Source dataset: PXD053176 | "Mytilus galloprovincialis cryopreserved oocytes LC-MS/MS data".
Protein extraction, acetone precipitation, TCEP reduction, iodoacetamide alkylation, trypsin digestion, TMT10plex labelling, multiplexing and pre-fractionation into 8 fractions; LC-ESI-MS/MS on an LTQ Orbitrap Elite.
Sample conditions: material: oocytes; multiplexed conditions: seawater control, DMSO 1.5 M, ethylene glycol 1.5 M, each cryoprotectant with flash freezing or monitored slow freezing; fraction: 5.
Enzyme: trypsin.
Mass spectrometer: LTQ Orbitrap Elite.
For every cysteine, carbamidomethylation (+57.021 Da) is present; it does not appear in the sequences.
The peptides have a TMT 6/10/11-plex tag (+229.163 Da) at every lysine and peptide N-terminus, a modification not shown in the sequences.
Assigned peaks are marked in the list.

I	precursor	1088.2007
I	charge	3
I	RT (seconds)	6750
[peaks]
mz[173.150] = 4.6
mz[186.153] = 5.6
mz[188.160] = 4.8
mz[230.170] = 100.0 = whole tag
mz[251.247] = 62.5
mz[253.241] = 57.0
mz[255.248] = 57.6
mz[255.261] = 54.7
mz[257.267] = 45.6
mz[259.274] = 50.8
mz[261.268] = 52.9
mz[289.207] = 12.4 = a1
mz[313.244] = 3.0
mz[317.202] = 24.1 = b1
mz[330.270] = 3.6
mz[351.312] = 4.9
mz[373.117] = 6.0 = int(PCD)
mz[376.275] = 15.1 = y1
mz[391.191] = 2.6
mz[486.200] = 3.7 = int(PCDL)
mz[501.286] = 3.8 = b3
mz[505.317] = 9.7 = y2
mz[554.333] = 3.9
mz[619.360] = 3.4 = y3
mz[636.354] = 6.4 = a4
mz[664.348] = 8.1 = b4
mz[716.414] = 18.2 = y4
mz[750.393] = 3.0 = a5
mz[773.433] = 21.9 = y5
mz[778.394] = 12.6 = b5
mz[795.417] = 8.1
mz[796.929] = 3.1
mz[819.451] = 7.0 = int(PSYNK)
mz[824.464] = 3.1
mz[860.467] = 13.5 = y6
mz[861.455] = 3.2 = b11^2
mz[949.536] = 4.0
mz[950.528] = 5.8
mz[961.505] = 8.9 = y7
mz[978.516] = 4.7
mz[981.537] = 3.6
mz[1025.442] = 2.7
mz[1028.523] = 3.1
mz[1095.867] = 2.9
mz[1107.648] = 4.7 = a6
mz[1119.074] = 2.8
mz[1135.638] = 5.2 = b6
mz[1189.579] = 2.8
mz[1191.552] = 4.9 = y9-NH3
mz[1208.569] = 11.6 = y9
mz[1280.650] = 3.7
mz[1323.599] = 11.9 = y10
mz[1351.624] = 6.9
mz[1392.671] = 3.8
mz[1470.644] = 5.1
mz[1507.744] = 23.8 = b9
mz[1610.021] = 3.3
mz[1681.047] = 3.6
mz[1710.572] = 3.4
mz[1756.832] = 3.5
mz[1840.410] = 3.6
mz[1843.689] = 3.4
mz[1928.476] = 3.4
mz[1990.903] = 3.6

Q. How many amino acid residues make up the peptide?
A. It has 23 residues.

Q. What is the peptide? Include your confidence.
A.
* SPSYNKPCDLTAFDSCTSGPNEK [very strong]

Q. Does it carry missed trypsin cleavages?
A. None were missed.

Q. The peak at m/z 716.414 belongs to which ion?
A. mz=716.414; ion=y4; description=the last 4 residues (PNEK), charge 1+